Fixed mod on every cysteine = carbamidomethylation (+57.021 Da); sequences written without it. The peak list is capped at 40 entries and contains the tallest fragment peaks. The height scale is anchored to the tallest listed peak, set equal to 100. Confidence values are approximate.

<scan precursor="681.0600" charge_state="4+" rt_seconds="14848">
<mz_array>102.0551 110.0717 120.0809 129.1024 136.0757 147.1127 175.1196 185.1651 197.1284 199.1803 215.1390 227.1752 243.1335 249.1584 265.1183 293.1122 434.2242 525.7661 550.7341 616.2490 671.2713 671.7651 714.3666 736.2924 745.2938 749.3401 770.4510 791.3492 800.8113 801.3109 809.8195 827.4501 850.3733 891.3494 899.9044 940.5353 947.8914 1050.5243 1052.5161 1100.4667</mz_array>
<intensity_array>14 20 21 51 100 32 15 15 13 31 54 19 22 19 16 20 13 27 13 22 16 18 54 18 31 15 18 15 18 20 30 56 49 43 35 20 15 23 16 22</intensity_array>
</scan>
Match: LKEDEVILYEEEMGN(deam)HNENTGEK (confidence 80%); or LKEDEVILYEEEMGNHNEN(deam)TGEK (confidence 5%)
Positional isomers that this scan does not fully resolve.
Source protein: Polyamine-modulated factor 1-binding protein 1 (PMFBP1, Q8TBY8)
Position in protein: 134-156
Measured neutral mass: 2720.211 Da
Peak labels for the first candidate: imm. E = 102.0551 | imm. H = 110.0717 | y(1)-H2O = 129.1024 | imm. Y = 136.0757 | y(1) = 147.1127 | int IL-CO = 199.1803 | int IL = 227.1752 | int YE-CO = 265.1183 | int YE = 293.1122 | y(4) = 434.2242 | y(10)++ = 550.7341 | y(11)++ = 616.2490 | y(12)-H2O++ = 671.7651 | b(6) = 714.3666 | y(13)-H2O++ = 736.2924 | y(13)++ = 745.2938 | y(7) = 791.3492 | y(14)-H2O++ = 800.8113 | y(14)-NH3++ = 801.3109 | y(14)++ = 809.8195 | b(7) = 827.4501 | y(15)++ = 891.3494 | b(8) = 940.5353 | y(16)++ = 947.8914 | y(10) = 1100.4667

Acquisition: The analysed material came from Homo sapiens. Experimental condition: material: ejaculated spermatozoa. The proteins were cleaved with trypsin. The peptide ions were fragmented by HCD.